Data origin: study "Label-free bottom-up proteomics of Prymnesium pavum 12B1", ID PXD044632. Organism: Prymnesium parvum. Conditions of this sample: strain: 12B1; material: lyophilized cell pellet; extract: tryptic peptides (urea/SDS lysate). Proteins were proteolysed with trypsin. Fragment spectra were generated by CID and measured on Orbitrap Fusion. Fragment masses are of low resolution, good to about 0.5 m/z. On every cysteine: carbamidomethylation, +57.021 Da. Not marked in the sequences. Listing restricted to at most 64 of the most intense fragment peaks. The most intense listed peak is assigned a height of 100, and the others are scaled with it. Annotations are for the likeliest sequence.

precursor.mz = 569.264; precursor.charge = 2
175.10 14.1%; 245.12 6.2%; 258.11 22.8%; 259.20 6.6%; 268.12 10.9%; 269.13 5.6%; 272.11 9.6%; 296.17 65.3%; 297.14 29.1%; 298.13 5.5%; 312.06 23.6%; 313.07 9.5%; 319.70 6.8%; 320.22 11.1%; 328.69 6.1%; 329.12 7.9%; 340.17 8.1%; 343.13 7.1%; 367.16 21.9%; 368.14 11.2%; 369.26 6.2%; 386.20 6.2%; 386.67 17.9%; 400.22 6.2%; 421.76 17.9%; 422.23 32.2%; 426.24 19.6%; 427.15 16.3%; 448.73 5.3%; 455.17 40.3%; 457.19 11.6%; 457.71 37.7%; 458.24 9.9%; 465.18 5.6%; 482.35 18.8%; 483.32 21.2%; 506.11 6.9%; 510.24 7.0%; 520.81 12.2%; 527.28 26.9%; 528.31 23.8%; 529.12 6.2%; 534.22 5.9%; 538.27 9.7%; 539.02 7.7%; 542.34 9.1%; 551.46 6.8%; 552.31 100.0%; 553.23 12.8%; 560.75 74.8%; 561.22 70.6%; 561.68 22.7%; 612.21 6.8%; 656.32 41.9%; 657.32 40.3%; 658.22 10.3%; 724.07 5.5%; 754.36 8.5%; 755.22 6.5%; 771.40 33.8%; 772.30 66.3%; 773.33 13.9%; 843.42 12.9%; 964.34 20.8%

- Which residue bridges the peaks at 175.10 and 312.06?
  Taking the difference yields 136.96, in agreement with histidine (H), residue mass 137.06.

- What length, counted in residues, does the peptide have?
  Residues: 10.

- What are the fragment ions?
    175.10 y(1)
  268.12 a(3)
  296.17 b(3)
  312.06 y(2)
  319.70 y(5)-18^2+
  328.69 y(5)^2+
  367.16 b(4)
  386.20 y(6)^2+
  421.76 y(7)^2+
  426.24 y(3)
  457.71 y(8)^2+
  465.18 b(5)-17
  482.35 b(5) or b(9)^2+
  510.24 y(4)-17
  527.28 y(4)
  560.75 parent-18^2+
  561.22 parent-17^2+
  656.32 y(5)
  754.36 y(6)-17
  771.40 y(6)

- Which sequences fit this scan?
  * (-17.03)-QIAADETNHR: 99%